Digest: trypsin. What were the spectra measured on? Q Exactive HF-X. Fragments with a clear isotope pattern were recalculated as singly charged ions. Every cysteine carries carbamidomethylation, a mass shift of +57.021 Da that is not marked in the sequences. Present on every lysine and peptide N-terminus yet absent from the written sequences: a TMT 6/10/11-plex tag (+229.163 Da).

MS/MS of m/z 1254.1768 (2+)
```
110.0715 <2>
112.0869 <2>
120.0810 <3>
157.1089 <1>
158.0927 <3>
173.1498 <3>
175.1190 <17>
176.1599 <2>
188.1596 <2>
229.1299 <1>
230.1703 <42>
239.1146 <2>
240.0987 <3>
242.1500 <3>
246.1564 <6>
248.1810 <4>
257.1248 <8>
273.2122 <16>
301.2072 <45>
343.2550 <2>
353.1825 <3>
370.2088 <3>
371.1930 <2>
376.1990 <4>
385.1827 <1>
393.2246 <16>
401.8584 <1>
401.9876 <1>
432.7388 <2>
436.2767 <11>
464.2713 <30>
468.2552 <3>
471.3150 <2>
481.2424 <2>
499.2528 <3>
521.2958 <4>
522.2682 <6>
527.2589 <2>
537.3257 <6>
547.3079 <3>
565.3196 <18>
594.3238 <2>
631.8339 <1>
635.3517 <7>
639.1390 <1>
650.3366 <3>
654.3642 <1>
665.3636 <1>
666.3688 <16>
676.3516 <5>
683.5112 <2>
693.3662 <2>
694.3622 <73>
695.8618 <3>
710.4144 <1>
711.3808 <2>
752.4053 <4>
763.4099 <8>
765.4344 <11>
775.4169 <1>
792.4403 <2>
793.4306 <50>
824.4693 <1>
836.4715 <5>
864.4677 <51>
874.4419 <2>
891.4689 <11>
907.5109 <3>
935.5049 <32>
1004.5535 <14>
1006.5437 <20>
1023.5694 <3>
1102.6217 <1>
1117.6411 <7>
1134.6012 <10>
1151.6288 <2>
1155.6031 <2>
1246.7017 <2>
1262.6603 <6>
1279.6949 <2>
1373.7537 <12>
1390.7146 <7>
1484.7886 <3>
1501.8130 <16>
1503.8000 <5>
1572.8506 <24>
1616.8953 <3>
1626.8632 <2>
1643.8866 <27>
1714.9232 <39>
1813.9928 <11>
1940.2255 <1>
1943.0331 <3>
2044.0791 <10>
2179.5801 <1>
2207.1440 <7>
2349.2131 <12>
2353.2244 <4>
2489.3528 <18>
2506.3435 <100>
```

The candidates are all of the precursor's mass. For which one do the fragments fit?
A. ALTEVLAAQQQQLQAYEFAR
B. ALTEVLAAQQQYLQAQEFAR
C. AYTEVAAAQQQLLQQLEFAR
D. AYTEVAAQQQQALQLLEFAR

Option: C; peptide: AYTEVAAAQQQLLQQLEFAR.

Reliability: very high, 99%
Identified fragments:
immonium R-NH3	112.0869
immonium F	120.0810
y1-H2O	157.1089
y1-NH3	158.0927
y1	175.1190
y2-NH3	229.1299
tag ion	230.1703
int QL	242.1500
y2	246.1564
int QQ	257.1248
a1	273.2122
b1	301.2072
int QLE-H2O	353.1825
int QQL	370.2088
int QLE	371.1930
y3-NH3	376.1990
int QQQ	385.1827
y3	393.2246
a2	436.2767
b2	464.2713
int QQLE	499.2528
y4	522.2682
a3	537.3257
b3-H2O	547.3079
b3	565.3196
y5	635.3517
a4	666.3688
b4-H2O	676.3516
b4	694.3622
y6	763.4099
a5	765.4344
b5-H2O	775.4169
b5	793.4306
a6	836.4715
b6	864.4677
y7-NH3	874.4419
y7	891.4689
a7	907.5109
b7	935.5049
y8	1004.5535
b8	1006.5437
y9	1117.6411
b9	1134.6012
b10	1262.6603
y11	1373.7537
b11	1390.7146
y12-NH3	1484.7886
y12	1501.8130
b12	1503.8000
y13	1572.8506
b13	1616.8953
y14-NH3	1626.8632
y14	1643.8866
y15	1714.9232
y16	1813.9928
y17	1943.0331
y18	2044.0791
y19	2207.1440